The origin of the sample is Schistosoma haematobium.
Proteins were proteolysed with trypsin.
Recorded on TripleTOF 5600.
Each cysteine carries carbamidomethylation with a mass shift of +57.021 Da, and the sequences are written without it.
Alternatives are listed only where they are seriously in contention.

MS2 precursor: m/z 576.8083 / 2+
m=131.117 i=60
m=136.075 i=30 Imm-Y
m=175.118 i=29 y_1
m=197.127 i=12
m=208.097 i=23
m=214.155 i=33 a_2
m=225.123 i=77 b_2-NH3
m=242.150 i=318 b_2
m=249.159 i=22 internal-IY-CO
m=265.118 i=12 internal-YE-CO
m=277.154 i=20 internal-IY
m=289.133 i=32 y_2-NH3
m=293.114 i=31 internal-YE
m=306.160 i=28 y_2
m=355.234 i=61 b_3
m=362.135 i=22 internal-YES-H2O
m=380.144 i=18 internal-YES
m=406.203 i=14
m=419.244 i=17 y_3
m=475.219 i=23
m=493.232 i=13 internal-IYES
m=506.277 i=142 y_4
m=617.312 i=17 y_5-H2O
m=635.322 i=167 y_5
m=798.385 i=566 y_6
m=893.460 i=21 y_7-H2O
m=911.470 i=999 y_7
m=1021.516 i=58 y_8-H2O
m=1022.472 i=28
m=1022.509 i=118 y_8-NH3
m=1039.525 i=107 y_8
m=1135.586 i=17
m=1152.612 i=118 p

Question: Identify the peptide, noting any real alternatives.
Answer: IQIYESIMR
Assignment confidence: 0.99

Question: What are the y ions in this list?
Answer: y1, y2, y3, y4, y5, y6, y7 and y8.

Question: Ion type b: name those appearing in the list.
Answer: b2 and b3.

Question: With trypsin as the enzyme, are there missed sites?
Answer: No.

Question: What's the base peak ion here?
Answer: The identity of the m/z 911.470 peak is y_7: the last 7 residues (IYESIMR), charge 1+.